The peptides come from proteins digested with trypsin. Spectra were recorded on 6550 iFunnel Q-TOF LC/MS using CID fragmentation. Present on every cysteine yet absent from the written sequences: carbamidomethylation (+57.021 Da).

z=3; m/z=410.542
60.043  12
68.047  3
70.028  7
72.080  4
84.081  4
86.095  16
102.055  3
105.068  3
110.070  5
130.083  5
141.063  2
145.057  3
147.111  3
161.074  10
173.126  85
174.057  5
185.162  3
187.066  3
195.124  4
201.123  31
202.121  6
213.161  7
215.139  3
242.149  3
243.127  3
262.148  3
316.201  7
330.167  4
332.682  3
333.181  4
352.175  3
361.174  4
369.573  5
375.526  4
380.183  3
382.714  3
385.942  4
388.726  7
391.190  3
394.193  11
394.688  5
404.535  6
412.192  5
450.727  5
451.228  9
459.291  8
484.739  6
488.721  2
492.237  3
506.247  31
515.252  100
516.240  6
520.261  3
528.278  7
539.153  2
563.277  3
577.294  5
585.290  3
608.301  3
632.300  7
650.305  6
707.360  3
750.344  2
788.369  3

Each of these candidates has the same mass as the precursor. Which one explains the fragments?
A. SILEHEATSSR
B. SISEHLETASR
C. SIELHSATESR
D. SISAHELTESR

Select C (SIELHSATESR). Matched b and y ions by option: 6 for A, 5 for B, 11 for C and 6 for D.

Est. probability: 99%
Fragment assignments: 60.043 (imm. S), 86.095 (imm. L/I), 102.055 (imm. E), 110.070 (imm. H), 173.126 (a2), 201.123 (b2), 262.148 (y2), 330.167 (b3), 391.190 (y3), 394.193 (y7(2+)), 404.535 (precursor-H2O(3+)), 450.727 (y8(2+)), 484.739 (b9(2+)), 492.237 (y4), 506.247 (y9-H2O(2+)), 515.252 (y9(2+)), 563.277 (y5), 632.300 (y6-H2O), 650.305 (y6)